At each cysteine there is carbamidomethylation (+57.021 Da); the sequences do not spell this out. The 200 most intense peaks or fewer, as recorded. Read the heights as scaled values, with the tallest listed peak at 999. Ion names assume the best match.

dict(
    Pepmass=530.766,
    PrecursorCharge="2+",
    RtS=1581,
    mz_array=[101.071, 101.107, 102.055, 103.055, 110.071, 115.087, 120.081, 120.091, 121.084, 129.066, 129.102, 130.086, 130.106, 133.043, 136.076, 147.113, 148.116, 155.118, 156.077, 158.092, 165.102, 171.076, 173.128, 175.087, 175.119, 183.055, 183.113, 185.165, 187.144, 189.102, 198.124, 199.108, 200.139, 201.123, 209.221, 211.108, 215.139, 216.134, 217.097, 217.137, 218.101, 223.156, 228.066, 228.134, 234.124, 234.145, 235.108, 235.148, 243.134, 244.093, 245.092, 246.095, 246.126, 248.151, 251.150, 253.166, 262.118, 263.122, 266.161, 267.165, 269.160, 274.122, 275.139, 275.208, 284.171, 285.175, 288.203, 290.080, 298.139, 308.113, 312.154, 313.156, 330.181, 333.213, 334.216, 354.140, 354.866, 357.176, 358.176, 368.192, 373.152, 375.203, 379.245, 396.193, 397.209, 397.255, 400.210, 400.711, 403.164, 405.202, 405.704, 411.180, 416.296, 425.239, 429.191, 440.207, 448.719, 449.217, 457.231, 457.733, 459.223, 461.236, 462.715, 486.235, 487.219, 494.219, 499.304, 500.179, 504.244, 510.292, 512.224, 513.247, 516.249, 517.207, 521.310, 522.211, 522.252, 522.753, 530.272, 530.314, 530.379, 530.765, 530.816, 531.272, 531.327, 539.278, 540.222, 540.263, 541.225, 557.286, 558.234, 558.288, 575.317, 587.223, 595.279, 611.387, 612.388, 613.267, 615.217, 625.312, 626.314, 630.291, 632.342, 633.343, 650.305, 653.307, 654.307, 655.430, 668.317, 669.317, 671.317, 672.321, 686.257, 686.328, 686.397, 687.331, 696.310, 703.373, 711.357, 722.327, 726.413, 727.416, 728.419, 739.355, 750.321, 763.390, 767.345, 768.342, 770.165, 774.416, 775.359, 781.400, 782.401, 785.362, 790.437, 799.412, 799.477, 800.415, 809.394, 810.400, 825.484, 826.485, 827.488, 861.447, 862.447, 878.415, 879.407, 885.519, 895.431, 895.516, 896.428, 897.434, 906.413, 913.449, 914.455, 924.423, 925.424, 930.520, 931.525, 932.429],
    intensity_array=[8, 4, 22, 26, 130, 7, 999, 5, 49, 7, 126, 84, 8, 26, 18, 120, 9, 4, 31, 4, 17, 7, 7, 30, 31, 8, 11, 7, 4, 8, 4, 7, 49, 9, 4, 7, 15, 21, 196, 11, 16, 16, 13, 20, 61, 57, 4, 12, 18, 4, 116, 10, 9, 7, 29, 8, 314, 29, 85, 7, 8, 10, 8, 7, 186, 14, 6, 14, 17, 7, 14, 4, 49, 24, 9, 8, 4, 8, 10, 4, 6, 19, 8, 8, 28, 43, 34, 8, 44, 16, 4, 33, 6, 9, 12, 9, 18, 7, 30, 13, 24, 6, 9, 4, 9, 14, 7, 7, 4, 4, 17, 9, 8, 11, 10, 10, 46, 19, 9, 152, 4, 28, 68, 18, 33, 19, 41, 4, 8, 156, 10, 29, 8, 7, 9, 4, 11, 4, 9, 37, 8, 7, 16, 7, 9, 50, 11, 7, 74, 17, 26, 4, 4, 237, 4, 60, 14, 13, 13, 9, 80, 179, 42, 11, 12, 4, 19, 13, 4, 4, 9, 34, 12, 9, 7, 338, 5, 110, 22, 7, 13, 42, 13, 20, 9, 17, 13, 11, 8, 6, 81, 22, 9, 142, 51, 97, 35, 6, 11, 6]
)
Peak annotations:
m/z 120.081: imm. F
m/z 799.412: y6
m/z 262.118: b2
m/z 686.328: y5
m/z 284.171: y2
m/z 557.286: y4
m/z 913.449: y7
m/z 110.071: imm. H
m/z 129.102: y1-18
m/z 147.113: y1
m/z 245.092: b2-17
m/z 800.415: y6 13C
m/z 266.161: y2-18
m/z 130.086: y1-17
m/z 896.428: y7-17
m/z 668.317: y5-18
m/z 234.124: a2
m/z 687.331: y5 13C
m/z 914.455: y7 13C
m/z 200.139: internal NL-28
m/z 121.084: imm. F 13C
m/z 522.252: p-17^2
m/z 403.164: internal LEC
m/z 397.255: y3
m/z 540.222: internal ECLH
m/z 781.400: y6-18
m/z 400.210: y6^2
m/z 411.180: internal CLH
m/z 457.231: y7^2
m/z 251.150: internal LH
m/z 558.288: y4 13C
m/z 263.122: b2 13C
m/z 530.765: p^2
m/z 133.043: imm. C(cam)
m/z 102.055: imm. E
m/z 897.434: y7-17 13C
m/z 228.134: internal NL
m/z 375.203: b3
m/z 539.278: y4-18
m/z 522.753: p-17^2 13C
m/z 531.272: p^2 13C
m/z 448.719: y7-17^2
m/z 243.134: internal LE
m/z 669.317: y5-18 13C
m/z 223.156: internal LH-28
m/z 215.139: internal LE-28
m/z 285.175: y2 13C
m/z 290.080: internal EC
m/z 457.733: y7^2 13C
m/z 782.401: y6-18 13C
m/z 517.207: internal NLEC
m/z 246.095: b2-17 13C
m/z 274.122: internal CL
m/z 358.176: b3-17
m/z 148.116: y1 13C
m/z 246.126: internal CL-28
m/z 487.219: b4-17
m/z 357.176: internal NLE
m/z 400.711: y6^2 13C
m/z 541.225: internal ECLH 13C
m/z 379.245: y3-18
m/z 130.106: y1-18 13C
m/z 516.249: internal LECL
m/z 449.217: y7-17^2 13C
m/z 267.165: y2-18 13C
m/z 504.244: b4
m/z 540.263: y4-17
m/z 101.107: imm. K
m/z 486.235: b4-18
Rank 1: FNLECLHK
Confidence in the match: firm, 99%
Modified residues: only the fixed ones
Elemental formula: C47H73N13O13S
Monoisotopic mass: 1059.5172 Da
Share of listed intensity explained: 66%
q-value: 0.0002
Protein match: Indolethylamine N-methyltransferase (INMT, O95050)
Protein positions: 40-47
Taxon: Homo sapiens
Neutral mass: 1059.517 Da
Residues whose order the peaks leave open: none

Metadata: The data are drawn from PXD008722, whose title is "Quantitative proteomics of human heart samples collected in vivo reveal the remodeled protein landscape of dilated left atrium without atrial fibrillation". The material is from Homo sapiens. enzyme=trypsin. Fragmentation by HCD; spectra measured on Q Exactive.